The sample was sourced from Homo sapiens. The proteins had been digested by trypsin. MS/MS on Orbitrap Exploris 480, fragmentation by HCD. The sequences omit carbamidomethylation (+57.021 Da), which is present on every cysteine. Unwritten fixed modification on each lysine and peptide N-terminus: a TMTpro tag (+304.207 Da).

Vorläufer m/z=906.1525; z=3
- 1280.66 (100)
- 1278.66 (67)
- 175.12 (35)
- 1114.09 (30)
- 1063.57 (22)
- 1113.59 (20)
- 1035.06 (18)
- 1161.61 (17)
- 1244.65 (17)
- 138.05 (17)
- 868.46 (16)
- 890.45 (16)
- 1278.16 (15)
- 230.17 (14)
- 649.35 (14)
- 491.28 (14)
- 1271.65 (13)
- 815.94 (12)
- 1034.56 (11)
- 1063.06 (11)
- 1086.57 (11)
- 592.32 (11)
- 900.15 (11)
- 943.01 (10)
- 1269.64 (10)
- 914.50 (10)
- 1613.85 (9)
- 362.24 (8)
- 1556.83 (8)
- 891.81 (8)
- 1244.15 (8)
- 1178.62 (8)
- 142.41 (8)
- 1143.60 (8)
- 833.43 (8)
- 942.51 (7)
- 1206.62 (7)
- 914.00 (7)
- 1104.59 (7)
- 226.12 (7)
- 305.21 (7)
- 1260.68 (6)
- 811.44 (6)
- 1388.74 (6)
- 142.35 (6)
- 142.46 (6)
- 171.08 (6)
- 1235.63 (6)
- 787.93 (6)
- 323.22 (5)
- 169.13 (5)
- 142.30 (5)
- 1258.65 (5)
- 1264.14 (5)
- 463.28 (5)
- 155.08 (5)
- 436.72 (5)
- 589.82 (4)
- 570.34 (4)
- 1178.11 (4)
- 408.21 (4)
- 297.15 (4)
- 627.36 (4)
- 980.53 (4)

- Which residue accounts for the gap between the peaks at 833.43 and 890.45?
  The match is glycine (G): gap 57.02, residue mass 57.02.

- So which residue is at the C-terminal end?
  Arginine (R)

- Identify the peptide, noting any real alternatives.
  GETGPSGPVGPAGAVGPRGPSGPQGIR, probability 0.99

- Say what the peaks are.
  {"y1": 175.12, "y5": 570.34, "y6": 627.36, "y8": 811.44, "y9": 868.46, "y12 2+": 589.82, "y18 2+": 815.94, "y20 2+": 914.00, "y21 2+": 942.51, "y23 2+": 1034.56, "y24 2+": 1063.06, "y25 2+": 1113.59, "y26 2+": 1178.11, "b1": 362.24, "b2": 491.28, "b3": 592.32, "b4": 649.35, "b6": 833.43, "b7": 890.45, "b9": 1086.57, "b10": 1143.60, "y11-NH3": 1104.59, "y12-NH3": 1161.61, "y13-NH3": 1260.68, "y15-NH3": 1388.74, "y17-NH3": 1556.83, "y18-NH3": 1613.85, "b25-NH3 2+": 1206.62, "a2": 463.28, "precursor-H2O 3+": 900.15, "int. GP": 155.08, "int. PQ": 226.12, "int. PAGA": 297.15, "tag ion": 305.21, "y20 2+ M+1": 914.50, "y21 2+ M+1": 943.01, "y23 2+ M+1": 1035.06, "y24 2+ M+1": 1063.57, "y25 2+ M+1": 1114.09, "y26 2+ M+1": 1178.62}

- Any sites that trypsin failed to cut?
  1: after R18.

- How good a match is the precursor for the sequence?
  That is an error of -0.8 ppm, since the calculated m/z is 906.1532.

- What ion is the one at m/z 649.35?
  The ion observed at m/z 649.35 is b4. It represents the first 4 residues (GETG), charge 1+.